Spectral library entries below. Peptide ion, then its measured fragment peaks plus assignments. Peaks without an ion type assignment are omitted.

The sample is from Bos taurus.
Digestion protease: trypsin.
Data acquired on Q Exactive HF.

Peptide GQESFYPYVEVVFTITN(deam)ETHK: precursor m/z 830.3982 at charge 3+
1091.528, 1.000 <y(9)>
186.087, 0.957 <b(2)>
730.339, 0.775 <y(6)>
489.236, 0.594 <internal-PYVE>
1190.583, 0.510 <y(10)>
1418.714, 0.460 <y(12)>
944.473, 0.454 <y(8)>
889.450, 0.418 <y(15)++>
629.282, 0.406 <y(5)>
514.259, 0.385 <y(4)>
315.129, 0.290 <b(3)>
Match probability: 0.98

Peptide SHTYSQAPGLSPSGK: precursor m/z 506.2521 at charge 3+
742.409, 1.000 <y(8)>
371.708, 0.846 <y(8)++>
645.355, 0.484 <y(7)>
388.219, 0.423 <y(4)>
704.293, 0.326 <b(6)>
155.082, 0.261 <internal-PG>
147.113, 0.261 <y(1)>
475.253, 0.236 <y(5)>
686.291, 0.214 <b(6)-H2O>
225.099, 0.198 <b(2)>
558.228, 0.171 <b(5)-H2O>
576.248, 0.158 <b(5)>
326.143, 0.151 <b(3)>
489.210, 0.138 <b(4)>
355.194, 0.138 <internal-PGLS>
136.076, 0.130 <immonium Y>
129.102, 0.128 <y(1)-H2O>
Match probability: 0.99